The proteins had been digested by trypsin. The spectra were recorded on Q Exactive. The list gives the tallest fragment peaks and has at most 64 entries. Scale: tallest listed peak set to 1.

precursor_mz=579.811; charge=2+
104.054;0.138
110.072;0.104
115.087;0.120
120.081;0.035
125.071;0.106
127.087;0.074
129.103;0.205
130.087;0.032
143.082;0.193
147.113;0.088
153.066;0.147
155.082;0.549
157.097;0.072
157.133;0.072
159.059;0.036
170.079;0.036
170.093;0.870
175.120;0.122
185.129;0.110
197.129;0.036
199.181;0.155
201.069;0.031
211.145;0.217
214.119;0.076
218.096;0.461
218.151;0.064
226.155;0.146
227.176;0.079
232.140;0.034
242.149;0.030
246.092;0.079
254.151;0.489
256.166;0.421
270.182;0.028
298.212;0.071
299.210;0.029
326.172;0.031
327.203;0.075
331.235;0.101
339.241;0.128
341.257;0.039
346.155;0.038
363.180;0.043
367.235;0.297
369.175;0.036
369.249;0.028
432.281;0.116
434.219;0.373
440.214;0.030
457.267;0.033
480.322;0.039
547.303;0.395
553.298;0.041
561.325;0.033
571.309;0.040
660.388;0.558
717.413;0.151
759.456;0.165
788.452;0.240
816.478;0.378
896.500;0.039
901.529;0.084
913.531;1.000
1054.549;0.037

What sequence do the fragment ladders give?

Given a precursor m/z of 579.811 and a charge of 2+, the neutral mass equals 1157.607 Da.

y series, C-terminal end first, starting from the mass of water plus a proton (19.018):
y1 175.120: +156.102 = R
y2 232.140: +57.020 = G
y3 363.180: +131.040 = M
y4 434.219: +71.039 = A
y5 547.303: +113.084 = L/I
y6 660.388: +113.085 = L/I
y7 759.456: +99.068 = V
y8 816.478: +57.022 = G
y9 913.531: +97.053 = P
MH+ minus the last y ion: 245.08 = a gap that may be M + N (this step gives no order)

These steps get as far as (245.08 Da)PGVLLAMGR, leaving the gaps open. Read L as L or I.

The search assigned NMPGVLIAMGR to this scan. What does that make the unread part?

Gap 245.08 -> NM (245.083)
Peptide mass: 1157.605 Da (calculated).

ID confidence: 99%
Ion assignments: 175.120 [y1+], 232.140 [y2+], 363.180 [y3+], 434.219 [y4+], 547.303 [y5+], 660.388 [y6+], 759.456 [y7+], 816.478 [y8+], 913.531 [y9+], 457.267 [y9++], 246.092 [b2+], 346.155 [y3-NH3+], 896.500 [y9-NH3+], 218.096 [a2+], 254.151 [internal PGV], 270.182 [internal GVL], 298.212 [internal LIA], 367.235 [internal PGVL], 480.322 [internal PGVLI], 104.054 [M immonium]